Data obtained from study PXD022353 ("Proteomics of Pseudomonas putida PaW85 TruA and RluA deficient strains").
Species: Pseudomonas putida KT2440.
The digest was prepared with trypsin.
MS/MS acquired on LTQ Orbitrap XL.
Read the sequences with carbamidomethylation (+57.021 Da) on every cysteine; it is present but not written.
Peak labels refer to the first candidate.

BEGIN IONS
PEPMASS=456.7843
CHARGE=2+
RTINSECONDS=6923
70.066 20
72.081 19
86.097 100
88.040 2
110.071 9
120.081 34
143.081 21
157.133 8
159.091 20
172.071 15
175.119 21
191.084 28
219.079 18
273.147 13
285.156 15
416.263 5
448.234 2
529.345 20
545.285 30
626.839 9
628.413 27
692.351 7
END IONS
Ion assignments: 86.097 -> L/I immonium, 628.413 -> y5, 175.119 -> y1, 529.345 -> y4, 72.081 -> V immonium, 285.156 -> b3, 172.071 -> b2, 416.263 -> y3
Shortlist:
  NGLVILQR	low
  NGLVIIQR	low
The sequence fits with Ile and with Leu.
Neutral mass: 911.554 Da